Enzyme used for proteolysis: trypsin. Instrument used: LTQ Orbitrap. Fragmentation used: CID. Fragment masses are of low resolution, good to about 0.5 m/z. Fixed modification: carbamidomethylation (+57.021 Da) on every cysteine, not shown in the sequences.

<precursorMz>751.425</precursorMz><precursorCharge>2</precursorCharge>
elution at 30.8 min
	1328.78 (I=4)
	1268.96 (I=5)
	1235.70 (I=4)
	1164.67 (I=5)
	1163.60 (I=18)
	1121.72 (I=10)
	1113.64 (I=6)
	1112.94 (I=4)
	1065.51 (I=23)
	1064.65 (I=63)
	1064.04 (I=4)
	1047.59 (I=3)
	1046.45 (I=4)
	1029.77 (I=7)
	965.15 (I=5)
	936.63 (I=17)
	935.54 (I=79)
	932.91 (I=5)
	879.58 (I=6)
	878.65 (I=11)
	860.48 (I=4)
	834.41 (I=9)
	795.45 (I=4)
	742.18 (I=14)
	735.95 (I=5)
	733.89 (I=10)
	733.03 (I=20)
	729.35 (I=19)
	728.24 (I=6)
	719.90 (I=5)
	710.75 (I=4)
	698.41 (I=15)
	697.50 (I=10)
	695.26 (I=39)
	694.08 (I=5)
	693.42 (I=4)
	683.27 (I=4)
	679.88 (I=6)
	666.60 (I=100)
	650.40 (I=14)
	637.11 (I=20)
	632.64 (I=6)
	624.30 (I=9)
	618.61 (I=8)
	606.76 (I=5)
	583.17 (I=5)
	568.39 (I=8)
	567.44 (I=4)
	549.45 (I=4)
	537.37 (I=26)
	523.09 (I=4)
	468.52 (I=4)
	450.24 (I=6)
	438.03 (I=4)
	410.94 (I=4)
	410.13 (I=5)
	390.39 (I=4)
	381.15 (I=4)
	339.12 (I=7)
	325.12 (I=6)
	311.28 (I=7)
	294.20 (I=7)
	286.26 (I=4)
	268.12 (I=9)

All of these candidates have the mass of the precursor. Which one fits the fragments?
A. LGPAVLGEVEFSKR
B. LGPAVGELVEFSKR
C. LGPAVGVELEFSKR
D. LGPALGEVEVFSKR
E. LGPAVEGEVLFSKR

E fits best.

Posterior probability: 99%
Annotation: b3 (268.12); y2-17 (286.26); a4 (311.28); b4 (339.12); y3 (390.39); y4 (537.37); b6-18 (549.45); b6 (567.44); b7 (624.30); y5 (650.40); y12^2 (666.60); y13^2 (695.26); precursor-18^2 (742.18); b9-18 (834.41); y7-18 (860.48); y7 (878.65); y7 iso1 (879.58); y8 (935.54); y8 iso1 (936.63); y9 (1064.65); y9 iso1 (1065.51); y10 (1163.60); y10 iso1 (1164.67)